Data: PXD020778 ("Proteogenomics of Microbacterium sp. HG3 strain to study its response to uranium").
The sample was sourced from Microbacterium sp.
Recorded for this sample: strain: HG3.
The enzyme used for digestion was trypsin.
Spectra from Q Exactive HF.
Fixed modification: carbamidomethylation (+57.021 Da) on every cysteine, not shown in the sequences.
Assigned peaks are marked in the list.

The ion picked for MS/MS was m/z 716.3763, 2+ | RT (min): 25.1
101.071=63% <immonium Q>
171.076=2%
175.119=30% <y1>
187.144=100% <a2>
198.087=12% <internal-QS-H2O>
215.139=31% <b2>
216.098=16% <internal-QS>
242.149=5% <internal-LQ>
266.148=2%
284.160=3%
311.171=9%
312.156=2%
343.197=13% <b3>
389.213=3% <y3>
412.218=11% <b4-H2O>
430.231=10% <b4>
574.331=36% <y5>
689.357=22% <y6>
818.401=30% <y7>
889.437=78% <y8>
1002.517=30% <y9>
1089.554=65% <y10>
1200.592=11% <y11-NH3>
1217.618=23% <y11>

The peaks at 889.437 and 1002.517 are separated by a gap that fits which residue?
The gap amounts to 113.080; the matching residue is leucine or isoleucine (L/I) at residue mass 113.084.

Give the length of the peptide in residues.
It contains 13 residues.

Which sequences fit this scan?
TLQSLAEDGKVDR
ID confidence: confident

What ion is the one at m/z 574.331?
At m/z 574.331: y5, corresponding to the last 5 residues (GKVDR), charge 1+.

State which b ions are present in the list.
b2, b3 and b4.

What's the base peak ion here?
m/z 187.144 corresponds to a2, i.e. the first 2 residues (TL), charge 1+, minus CO.

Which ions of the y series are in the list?
y1, y3, y5, y6, y7, y8, y9, y10 and y11.